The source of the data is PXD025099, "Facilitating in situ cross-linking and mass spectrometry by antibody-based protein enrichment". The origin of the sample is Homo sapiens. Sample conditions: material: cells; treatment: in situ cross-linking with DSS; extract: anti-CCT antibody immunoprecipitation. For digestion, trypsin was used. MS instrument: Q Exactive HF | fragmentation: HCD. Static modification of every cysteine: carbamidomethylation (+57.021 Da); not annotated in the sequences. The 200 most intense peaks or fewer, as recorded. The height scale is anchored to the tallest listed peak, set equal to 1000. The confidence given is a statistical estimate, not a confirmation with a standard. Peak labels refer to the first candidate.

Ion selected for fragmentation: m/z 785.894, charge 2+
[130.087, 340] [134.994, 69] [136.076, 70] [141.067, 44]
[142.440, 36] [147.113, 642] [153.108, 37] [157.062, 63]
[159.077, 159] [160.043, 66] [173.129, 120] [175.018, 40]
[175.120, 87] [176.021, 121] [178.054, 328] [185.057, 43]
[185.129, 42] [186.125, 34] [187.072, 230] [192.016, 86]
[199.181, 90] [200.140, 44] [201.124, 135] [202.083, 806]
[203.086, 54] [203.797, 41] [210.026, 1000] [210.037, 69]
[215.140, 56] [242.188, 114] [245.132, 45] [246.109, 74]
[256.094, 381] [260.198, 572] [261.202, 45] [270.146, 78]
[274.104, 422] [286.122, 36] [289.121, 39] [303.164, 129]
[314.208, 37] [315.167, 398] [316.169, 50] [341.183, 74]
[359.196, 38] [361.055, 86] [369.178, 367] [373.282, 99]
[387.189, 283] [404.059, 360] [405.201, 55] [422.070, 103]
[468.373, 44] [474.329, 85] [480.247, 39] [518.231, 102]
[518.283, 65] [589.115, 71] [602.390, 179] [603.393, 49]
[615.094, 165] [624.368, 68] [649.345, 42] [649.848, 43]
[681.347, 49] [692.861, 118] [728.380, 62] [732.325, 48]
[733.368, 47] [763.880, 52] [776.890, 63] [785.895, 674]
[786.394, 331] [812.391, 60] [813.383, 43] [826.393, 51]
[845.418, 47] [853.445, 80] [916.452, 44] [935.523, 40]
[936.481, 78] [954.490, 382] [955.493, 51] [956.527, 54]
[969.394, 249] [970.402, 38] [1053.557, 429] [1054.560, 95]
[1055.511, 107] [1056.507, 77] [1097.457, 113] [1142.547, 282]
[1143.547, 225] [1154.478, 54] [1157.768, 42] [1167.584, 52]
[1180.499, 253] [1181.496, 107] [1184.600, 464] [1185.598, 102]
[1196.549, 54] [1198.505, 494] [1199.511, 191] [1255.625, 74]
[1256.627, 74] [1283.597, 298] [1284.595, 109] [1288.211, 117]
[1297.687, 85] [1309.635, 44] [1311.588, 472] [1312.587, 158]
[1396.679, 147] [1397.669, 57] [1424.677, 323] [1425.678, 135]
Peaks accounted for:
m/z 147.113: y1 +K
m/z 260.198: y2 +L
m/z 373.282: y3 +I
m/z 474.329: y4 +T
m/z 602.390: y6 +GA
m/z 853.445: y8 +ND(na)
m/z 954.490: y9 +T
m/z 1053.557: y10 +V
m/z 1184.600: y11 +M
m/z 1297.687: y12 +L
m/z 649.345: y12^2
m/z 692.861: y13^2 +S
m/z 728.380: y14^2 +A
m/z 187.072: b2 +DA
m/z 274.104: b3 +S
m/z 387.189: b4 +L
m/z 518.231: b5 +M
m/z 969.394: b9
m/z 1097.457: b11 +GA
m/z 1198.505: b12 +T
m/z 1311.588: b13 +I
m/z 1424.677: b14 +L
m/z 130.087: y1-NH3
m/z 242.188: y2-H2O
m/z 936.481: y9-H2O
m/z 518.283: y10-H2O^2
m/z 256.094: b3-H2O
m/z 369.178: b4-H2O
m/z 1180.499: b12-H2O
m/z 159.077: a2
m/z 246.109: a3
m/z 359.196: a4
m/z 1283.597: a13
m/z 1396.679: a14
m/z 776.890: prec-H2O^2
m/z 785.895: prec^2
m/z 173.129: int SL-CO
m/z 201.124: int SL
m/z 215.140: int TI
m/z 245.132: int LM
m/z 315.167: int VTN
m/z 261.202: y2 13C
m/z 316.169: int VTN 13C
m/z 603.393: y6 13C
m/z 649.848: y12^2 13C
m/z 786.394: prec^2 13C
m/z 955.493: y9 13C
m/z 970.402: b9 13C
m/z 1054.560: y10 13C
m/z 1181.496: b12-H2O 13C
m/z 1185.598: y11 13C
m/z 1199.511: b12 13C
m/z 1284.595: a13 13C
m/z 1312.587: b13 13C
m/z 1425.678: b14 13C
Candidates, best first:
1) DASLMVTNDGATILK with a sodium ion in place of a proton (+21.982 Da) (unlocalised) (probable)
Species: Homo sapiens